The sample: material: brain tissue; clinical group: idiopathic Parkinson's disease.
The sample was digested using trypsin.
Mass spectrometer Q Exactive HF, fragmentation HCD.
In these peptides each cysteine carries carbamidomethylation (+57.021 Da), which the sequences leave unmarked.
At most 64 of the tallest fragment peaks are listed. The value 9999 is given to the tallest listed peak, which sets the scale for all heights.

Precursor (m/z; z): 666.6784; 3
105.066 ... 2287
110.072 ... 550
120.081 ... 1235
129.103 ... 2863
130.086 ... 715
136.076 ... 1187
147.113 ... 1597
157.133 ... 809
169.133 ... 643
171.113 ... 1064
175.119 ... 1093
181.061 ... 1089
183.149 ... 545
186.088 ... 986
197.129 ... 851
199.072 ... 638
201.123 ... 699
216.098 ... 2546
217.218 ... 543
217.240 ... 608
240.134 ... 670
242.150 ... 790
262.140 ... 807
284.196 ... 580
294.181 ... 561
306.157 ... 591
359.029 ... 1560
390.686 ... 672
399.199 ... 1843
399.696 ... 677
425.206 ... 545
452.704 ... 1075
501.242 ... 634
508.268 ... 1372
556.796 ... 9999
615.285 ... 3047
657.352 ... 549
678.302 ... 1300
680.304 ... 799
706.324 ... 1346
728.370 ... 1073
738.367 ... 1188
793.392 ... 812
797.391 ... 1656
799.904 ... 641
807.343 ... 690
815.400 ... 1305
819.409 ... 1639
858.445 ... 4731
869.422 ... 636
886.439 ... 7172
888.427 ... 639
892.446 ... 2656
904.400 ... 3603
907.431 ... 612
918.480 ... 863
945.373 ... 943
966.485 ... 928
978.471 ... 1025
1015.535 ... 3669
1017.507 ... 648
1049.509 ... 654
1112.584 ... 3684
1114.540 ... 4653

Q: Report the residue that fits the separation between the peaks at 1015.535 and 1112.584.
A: Measured gap 97.049 versus residue mass 97.053: a match to proline (P).

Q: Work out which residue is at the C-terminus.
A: Lysine, symbol K.

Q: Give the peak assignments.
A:
129.103,y1-H2O
130.086,y1-NH3
147.113,y1
169.133,internal-PV-CO
197.129,internal-PV
201.123,internal-IS
262.140,y2
294.181,internal-PPV
399.199,b7-H2O(2+)
399.696,b7-NH3(2+)
501.242,b4
508.268,y9(2+)
556.796,y10(2+)
615.285,b5
706.324,y6
728.370,b6
797.391,b7-H2O
815.400,b7
819.409,y7
858.445,a8
886.439,b8
918.480,y8
1015.535,y9
1112.584,y10

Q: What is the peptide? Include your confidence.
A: RQSENISAPPVLSEDIDK (almost certain, 99%)
Further peaks fit a co-eluting peptide: SQGQLNEKPLPEGWEMR/3 at m/z 667.00, with y1 175.119, b2 216.098, y2 306.157, y5 678.302, y6 807.343, y7 904.400, y9 1114.540